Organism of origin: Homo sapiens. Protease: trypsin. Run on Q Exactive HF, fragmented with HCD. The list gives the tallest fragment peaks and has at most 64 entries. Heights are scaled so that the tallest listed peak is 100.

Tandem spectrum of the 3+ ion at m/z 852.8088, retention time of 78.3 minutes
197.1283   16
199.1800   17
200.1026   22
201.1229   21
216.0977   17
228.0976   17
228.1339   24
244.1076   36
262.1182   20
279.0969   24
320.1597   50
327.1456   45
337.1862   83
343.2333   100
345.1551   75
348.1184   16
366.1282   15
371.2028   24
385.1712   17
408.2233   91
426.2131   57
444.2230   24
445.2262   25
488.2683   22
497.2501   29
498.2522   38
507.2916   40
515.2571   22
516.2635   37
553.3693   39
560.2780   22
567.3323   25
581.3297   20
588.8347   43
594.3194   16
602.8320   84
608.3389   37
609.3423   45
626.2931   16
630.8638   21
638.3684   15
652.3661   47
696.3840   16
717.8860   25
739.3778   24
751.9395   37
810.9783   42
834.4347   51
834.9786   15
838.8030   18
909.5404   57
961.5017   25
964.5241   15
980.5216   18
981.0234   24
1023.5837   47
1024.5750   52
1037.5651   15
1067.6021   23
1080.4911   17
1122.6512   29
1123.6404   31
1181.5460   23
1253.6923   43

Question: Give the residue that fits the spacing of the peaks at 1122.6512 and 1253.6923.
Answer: Measured gap 131.0411 versus residue mass 131.0405: a match to methionine (M).

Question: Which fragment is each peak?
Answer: [(343.23, "y3"), (553.37, "y5"), (909.54, "y9"), (1023.58, "y10"), (1122.65, "y11"), (1253.69, "y12"), (980.52, "y18 2+"), (200.10, "b2"), (371.20, "b3"), (1067.60, "b9"), (602.83, "b10 2+"), (652.37, "b11 2+"), (717.89, "b12 2+"), (594.32, "b10-NH3 2+"), (981.02, "y18 2+ M+1")]

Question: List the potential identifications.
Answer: AQK(+43.01)LLHYLGHVMVNGPTTPIPVK
Estimated probability: 0.90